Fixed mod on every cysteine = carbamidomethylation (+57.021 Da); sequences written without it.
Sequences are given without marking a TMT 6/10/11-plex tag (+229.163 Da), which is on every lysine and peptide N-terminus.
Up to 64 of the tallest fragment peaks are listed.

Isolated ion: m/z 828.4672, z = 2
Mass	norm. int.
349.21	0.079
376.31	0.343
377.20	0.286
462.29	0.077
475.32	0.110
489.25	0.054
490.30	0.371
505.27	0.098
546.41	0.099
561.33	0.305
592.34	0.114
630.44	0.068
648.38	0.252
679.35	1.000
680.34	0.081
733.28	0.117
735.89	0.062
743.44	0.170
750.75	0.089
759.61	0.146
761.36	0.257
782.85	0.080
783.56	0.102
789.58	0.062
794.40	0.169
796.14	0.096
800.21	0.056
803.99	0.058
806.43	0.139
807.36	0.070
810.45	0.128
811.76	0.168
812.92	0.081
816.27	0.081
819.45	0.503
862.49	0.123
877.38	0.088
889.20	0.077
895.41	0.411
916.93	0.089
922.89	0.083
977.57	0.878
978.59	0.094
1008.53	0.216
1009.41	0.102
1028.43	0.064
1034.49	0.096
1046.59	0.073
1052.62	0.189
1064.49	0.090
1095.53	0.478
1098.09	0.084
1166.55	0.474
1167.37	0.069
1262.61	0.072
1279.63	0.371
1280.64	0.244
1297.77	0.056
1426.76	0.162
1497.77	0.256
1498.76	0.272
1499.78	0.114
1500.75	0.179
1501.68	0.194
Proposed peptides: {"FLASLTDSSEK": 0.99}
Modified residues: only the fixed ones | Error: +0.9 ppm | Explained intensity: 68% | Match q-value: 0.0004 | Protein: Sacsin (SACS, Q9NZJ4) | Location: 906-916 | Neutral mass: 1654.920 Da
Fragment matches:
679.35 y4
977.57 b7
819.45 prec-H2O 2+
1095.53 y8
1166.55 y9
895.41 y6
490.30 b2
1279.63 y10
376.31 y1
561.33 b3
377.20 b1
761.36 b5
648.38 b4
1280.64 b10
1008.53 y7
743.44 b5-H2O
794.40 y5
862.49 b6
592.34 y3
1009.41 y7 M+1
505.27 y2
978.59 b7 M+1
1064.49 b8
877.38 y6-H2O
680.34 y4 M+1
349.21 a1
462.29 a2
1046.59 b8-H2O
1167.37 y9 M+1
630.44 b4-H2O

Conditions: Taxon: Homo sapiens. Experimental condition: run type: fraction series; strain: Jurkat; material: cells; health: T-cell acute lymphoblastic leukemia cell line; time: 4 hours; tmt channels: vehicle (DMSO) x3, ALV1 1 µM, ALV2 1 µM; fraction: 2. The protein sample was treated with trypsin for digestion. Fragment spectra were generated by CID and measured on Orbitrap Fusion Lumos. Fragments were measured at unit resolution, so match them within 0.5 m/z.